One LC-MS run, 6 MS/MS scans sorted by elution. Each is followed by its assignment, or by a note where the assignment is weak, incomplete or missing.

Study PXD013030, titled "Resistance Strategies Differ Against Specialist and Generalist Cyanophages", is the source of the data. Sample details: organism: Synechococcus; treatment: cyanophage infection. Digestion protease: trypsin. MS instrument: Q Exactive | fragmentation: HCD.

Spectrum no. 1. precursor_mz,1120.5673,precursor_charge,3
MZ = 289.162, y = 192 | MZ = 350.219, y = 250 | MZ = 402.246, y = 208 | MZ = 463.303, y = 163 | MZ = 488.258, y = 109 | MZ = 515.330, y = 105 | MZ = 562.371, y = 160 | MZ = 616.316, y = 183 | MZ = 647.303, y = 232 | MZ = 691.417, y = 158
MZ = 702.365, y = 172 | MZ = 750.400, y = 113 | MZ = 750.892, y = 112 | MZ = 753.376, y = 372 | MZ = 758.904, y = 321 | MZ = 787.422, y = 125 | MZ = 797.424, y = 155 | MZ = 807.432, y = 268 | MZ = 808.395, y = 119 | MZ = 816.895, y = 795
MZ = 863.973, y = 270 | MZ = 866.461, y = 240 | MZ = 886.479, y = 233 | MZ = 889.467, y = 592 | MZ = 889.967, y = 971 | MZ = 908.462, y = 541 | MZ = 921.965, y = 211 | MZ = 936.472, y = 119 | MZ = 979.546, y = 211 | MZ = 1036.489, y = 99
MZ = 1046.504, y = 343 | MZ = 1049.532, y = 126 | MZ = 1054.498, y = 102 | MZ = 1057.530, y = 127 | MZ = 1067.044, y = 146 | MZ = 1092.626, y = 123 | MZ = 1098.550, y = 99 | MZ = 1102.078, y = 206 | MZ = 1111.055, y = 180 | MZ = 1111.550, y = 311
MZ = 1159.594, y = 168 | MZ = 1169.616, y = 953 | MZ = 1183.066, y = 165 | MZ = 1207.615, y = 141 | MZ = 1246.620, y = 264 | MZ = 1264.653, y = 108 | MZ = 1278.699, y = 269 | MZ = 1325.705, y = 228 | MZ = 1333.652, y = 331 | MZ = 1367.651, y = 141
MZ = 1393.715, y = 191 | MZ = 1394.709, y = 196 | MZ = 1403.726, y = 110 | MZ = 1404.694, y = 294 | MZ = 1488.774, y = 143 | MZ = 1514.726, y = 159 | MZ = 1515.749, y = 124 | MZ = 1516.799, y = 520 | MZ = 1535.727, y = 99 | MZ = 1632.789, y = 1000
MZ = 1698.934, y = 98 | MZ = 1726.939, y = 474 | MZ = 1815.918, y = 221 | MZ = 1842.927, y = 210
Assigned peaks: 289.162 y2 +NR | 402.246 y3 +I | 515.330 y4 +I | 886.479 y7 +NQE | 1046.504 y8 +C[+57.0215] | 1159.594 y9 +L | 1246.620 y10 +S | 1333.652 y11 +S | 1404.694 y12 +A | 1535.727 y13 +M | 1632.789 y14 +P | 816.895 y14^2+ | 1842.927 y16 +PL | 921.965 y16^2+ | 1049.532 y27^3+ | 350.219 b3 +VLH | 463.303 b4 +L | 562.371 b5 +V | 691.417 b6 +E | 1403.726 b12 | 702.365 b12^2+ | 1516.799 b13 +L | 758.904 b13^2+ | 807.432 b14^2+ +P | 1726.939 b15 +L | 863.973 b15^2+ | 1698.934 a15
Putative peptide: VLHLVEKPEQDDLPLPMASSLC[+57.0215]NQEIINR via the M+1 peak
Confidence in the match: very likely, 90%
Runners-up: none
Mods: carbamidomethylation on C22 | Monoisotopic mass: 3357.7061 Da | Intensity explained: 47% | Bond coverage: 19 of 28 | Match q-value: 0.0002

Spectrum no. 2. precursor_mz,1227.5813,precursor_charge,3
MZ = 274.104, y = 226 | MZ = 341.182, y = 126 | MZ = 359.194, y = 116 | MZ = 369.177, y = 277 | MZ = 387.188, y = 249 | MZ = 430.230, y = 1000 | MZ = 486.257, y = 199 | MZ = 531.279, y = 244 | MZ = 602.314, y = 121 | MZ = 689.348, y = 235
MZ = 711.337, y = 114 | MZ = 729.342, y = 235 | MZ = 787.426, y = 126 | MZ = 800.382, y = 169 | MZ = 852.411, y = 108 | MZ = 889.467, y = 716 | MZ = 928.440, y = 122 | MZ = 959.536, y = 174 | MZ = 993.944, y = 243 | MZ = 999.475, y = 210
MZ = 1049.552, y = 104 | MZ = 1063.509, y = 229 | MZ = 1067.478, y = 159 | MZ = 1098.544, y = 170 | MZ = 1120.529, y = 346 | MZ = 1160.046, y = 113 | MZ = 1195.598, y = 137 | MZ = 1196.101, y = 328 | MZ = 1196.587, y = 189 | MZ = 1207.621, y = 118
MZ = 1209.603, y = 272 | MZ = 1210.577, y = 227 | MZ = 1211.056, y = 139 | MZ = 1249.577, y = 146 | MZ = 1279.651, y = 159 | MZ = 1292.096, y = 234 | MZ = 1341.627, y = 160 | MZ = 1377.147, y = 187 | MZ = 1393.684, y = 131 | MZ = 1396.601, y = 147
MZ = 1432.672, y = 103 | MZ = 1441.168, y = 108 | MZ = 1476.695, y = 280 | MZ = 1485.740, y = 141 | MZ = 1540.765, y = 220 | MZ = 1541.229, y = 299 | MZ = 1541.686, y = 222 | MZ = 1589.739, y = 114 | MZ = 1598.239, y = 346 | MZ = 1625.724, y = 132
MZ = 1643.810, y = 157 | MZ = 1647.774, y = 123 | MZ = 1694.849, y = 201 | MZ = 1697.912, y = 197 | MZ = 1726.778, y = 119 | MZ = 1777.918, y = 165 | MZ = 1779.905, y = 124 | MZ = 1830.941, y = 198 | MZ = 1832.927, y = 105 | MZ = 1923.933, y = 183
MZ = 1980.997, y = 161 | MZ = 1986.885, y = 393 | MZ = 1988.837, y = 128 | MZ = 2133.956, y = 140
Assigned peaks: 430.230 y4 | 531.279 y5 +T | 602.314 y6 +A | 689.348 y7 +S | 852.411 y8 +Y | 1063.509 y10 +PN | 1120.529 y11 +G | 1249.577 y12 +E | 1396.601 y13 +M[+15.9949] | 1625.724 y15 +TQ | 1726.778 y16 +T | 1986.885 y18 +PY | 993.944 y18^2+ | 2133.956 y19 +F | 1067.478 y19^2+ | 1211.056 y21^2+ +TK[+58.0055] | 1541.229 y28^2+ | 1598.239 y29^2+ +N | 1647.774 y30^2+ +V | 274.104 b3 +ADS | 387.188 b4 +L | 486.257 b5 +V | 1694.849 b16 | 1432.672 y25-H2O^2+ | 1589.739 y29-NH3^2+ | 369.177 b4-H2O | 711.337 b8-NH3 | 359.194 a4
Putative peptide: ADSLVNGAAQAVYTK[+58.0055]FPYTTQM[+15.9949]EGPNYSATPEGK
Confidence in the match: likely, 70%
Runners-up: none

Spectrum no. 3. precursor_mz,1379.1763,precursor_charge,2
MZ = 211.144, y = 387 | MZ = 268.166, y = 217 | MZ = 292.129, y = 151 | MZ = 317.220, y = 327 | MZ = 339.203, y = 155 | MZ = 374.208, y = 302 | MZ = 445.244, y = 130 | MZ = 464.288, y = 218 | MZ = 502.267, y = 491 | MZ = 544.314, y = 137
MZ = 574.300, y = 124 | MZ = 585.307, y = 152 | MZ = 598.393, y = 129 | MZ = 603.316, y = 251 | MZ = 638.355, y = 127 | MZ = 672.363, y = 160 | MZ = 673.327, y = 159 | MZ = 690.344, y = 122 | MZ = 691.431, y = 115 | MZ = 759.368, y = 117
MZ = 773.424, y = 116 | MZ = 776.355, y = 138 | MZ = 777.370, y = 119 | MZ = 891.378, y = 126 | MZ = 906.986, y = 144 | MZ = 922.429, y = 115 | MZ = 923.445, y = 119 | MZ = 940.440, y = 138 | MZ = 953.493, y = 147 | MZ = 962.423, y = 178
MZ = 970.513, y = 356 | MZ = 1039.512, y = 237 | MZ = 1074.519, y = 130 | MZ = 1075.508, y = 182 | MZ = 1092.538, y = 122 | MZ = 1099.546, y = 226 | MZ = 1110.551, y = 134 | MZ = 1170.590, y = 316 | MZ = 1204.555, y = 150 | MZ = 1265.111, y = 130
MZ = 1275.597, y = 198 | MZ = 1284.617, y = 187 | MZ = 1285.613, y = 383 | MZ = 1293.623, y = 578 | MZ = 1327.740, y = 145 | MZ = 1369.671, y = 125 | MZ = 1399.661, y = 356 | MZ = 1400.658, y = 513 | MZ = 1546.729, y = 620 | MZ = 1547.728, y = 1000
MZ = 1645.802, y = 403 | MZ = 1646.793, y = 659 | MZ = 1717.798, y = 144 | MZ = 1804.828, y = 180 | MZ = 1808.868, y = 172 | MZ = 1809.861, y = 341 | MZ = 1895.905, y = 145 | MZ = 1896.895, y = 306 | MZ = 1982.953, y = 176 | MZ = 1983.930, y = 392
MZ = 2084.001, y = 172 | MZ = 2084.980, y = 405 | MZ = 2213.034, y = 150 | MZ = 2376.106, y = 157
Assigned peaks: 574.300 y6 | 776.355 y8 +SN[+0.9840] | 891.378 y9 +D | 962.423 y10 +A | 1075.508 y11 +L | 1204.555 y12 +E | 1275.597 y13 +A | 759.368 y15^2+ +EL | 1717.798 y17 +AE | 1804.828 y18 +S | 1265.111 y25^2+ | 638.355 b6 | 953.493 b9 +SDL | 1369.671 b13
Putative peptide: LDPLQASDLSAEELAELADSN[+0.9840]DAAAAR
Confidence in the match: likely, 65%
Runners-up: none

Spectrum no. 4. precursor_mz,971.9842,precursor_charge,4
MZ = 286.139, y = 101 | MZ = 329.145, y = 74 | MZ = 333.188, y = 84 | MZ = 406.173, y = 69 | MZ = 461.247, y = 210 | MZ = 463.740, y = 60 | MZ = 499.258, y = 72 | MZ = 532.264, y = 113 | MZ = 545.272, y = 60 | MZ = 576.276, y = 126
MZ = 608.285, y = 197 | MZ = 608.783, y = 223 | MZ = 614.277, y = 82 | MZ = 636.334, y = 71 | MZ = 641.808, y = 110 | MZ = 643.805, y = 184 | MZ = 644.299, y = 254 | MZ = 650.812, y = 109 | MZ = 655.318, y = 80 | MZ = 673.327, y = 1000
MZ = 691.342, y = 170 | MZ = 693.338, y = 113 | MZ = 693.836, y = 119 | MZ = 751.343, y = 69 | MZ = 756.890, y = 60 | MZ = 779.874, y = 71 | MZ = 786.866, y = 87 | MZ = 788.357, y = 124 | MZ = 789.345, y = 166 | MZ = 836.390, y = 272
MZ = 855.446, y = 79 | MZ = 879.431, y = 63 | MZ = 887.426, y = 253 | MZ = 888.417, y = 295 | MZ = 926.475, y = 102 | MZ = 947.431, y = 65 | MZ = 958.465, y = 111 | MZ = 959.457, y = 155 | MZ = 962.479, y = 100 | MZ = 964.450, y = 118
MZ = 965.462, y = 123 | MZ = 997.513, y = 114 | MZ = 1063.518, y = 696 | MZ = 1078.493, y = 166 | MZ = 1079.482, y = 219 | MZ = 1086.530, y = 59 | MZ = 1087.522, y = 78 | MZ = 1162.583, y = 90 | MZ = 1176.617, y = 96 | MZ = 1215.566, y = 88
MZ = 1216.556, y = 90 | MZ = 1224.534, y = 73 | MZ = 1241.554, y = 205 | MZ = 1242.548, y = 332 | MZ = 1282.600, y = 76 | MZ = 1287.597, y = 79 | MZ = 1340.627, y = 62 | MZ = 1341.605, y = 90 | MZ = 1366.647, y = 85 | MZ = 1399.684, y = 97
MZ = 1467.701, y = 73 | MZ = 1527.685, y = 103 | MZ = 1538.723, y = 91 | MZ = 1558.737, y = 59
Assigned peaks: 636.334 y6 | 879.431 y8 +GW | 1063.518 y10 +PS | 532.264 y10^2+ | 1162.583 y11 +V | 655.318 y12^2+ +M[+15.9949] | 1366.647 y13 +G | 1467.701 y14 +T | 1538.723 y15 +A | 855.446 b8 | 926.475 b9 +A | 463.740 b9^2+ | 997.513 b10 +A | 499.258 b10^2+ | 650.812 b13^2+ +SDT | 1399.684 b14 +V | 756.890 b15^2+ +L | 887.426 b18^2+ +SSS | 1282.600 b13-H2O | 641.808 b13-H2O^2+ | 691.342 b14-H2O^2+
Putative peptide: HLSLAEGFAASDTVLSSSSLVSSVATGM[+15.9949]VPSGWSATTTR via the M+1 peak
Confidence in the match: very likely, 90%
Runners-up: none
Mods: oxidation on M28 | Monoisotopic mass: 3882.8946 Da | Intensity explained: 29% | Bond coverage: 15 of 38 | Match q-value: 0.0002

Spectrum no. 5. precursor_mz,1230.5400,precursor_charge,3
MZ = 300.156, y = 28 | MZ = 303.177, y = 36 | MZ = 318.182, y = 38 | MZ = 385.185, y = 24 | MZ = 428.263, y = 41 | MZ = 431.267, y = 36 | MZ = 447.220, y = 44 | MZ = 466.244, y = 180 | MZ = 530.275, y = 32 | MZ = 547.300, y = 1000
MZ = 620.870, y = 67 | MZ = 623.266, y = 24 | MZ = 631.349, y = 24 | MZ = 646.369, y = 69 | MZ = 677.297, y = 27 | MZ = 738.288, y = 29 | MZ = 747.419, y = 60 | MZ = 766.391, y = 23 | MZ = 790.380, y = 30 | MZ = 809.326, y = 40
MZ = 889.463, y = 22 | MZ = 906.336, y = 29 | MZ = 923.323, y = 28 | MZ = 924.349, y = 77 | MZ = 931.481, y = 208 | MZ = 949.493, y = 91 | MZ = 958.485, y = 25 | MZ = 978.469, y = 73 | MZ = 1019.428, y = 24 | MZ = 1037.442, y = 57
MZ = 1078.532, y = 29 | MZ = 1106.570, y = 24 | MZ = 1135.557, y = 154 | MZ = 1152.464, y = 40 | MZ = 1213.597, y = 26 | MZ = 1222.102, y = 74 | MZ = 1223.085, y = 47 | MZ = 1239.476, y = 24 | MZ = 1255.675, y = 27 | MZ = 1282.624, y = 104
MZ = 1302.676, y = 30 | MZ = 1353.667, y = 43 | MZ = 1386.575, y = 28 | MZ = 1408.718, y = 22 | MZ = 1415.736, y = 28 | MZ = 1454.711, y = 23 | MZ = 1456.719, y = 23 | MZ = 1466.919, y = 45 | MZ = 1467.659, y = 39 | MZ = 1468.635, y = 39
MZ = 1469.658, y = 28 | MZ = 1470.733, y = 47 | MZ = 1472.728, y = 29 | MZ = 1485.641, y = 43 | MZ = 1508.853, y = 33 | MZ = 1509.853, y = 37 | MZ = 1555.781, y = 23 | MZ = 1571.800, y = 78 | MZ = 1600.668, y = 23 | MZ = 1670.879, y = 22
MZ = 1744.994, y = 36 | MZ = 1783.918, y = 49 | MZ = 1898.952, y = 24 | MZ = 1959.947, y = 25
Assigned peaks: 303.177 y2 +QR | 547.300 y4 +PF | 646.369 y5 +V | 747.419 y6 +T | 949.493 y7 +W[+15.9949] | 1078.532 y8 +E | 1135.557 y9 +G | 1282.624 y10 +F | 1353.667 y11 +A | 623.266 b6 | 738.288 b7 +D | 809.326 b8 +A | 924.349 b9 +D | 1037.442 b10 +I | 1152.464 b11 +D | 1386.575 b13 +SF | 1485.641 b14 +V | 1600.668 b15 +D | 530.275 y4-NH3 | 931.481 y7-H2O | 466.244 y7-H2O^2+ | 1467.659 y25-H2O^2+ | 906.336 b9-H2O | 1019.428 b10-H2O | 300.156 internal ADI
Putative peptide: LDSSGYDADIDSFVDSDEYQNAFGEW[+15.9949]TVPFQR
Confidence in the match: very likely, 90%
Runners-up: none
Mods: oxidation on W26 | Monoisotopic mass: 3688.5754 Da | Intensity explained: 65% | Bond coverage: 18 of 31 | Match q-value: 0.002

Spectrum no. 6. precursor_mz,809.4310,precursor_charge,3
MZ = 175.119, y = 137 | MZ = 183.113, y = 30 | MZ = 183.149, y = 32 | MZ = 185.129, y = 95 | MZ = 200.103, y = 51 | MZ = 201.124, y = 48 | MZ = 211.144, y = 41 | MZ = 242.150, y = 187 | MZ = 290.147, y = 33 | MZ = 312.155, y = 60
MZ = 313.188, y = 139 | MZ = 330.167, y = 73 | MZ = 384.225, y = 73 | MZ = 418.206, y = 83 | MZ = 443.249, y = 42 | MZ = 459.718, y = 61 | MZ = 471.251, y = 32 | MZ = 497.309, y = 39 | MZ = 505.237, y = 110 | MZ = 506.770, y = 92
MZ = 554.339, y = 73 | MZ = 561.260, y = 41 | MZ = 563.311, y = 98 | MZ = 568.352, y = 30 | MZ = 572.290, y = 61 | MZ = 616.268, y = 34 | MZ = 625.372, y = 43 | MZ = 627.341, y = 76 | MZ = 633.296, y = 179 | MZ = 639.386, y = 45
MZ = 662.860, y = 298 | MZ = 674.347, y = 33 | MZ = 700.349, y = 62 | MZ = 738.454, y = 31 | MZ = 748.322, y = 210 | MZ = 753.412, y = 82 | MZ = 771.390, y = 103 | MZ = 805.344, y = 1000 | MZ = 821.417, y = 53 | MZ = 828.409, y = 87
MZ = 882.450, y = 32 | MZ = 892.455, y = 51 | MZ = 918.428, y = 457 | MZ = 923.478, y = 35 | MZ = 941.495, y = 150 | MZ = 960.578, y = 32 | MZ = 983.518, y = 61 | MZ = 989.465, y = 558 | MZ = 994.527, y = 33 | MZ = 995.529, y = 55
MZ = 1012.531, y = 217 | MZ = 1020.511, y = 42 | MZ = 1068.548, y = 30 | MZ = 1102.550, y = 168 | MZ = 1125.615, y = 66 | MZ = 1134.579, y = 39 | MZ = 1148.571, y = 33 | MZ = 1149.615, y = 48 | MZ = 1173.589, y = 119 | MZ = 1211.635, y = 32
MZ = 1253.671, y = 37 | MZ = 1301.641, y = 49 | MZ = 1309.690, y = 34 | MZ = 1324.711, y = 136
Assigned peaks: 175.119 y1 +R | 290.147 y2 +D | 418.206 y4 +GA | 505.237 y5 +S | 633.296 y6 +Q | 748.322 y7 +D | 805.344 y8 +G | 918.428 y9 +I | 459.718 y9^2+ | 989.465 y10 +A | 1102.550 y11 +I | 1173.589 y12 +A | 1301.641 y13 +Q | 201.124 b2 +LS | 330.167 b3 +E | 443.249 b4 +L | 572.290 b5 +E | 700.349 b6 +Q | 771.390 b7 +A | 828.409 b8 +G | 941.495 b9 +I | 1012.531 b10 +A | 1125.615 b11 +L | 1253.671 b12 +Q | 1324.711 b13 +A | 616.268 y6-NH3 | 1148.571 y23-NH3^2+ | 183.113 b2-H2O | 312.155 b3-H2O | 923.478 b9-H2O | 994.527 b10-H2O | 185.129 internal IA | 200.103 internal QA | 242.150 internal LQ | 313.188 internal ALQ | 384.225 internal ALQA
Putative peptide: LSELEQAGIALQAIAIGDQSGADR
Confidence in the match: very likely, 90%
Runners-up: none
Mods: none | Monoisotopic mass: 2425.2449 Da | Intensity explained: 76% | Bond coverage: 21 of 23 | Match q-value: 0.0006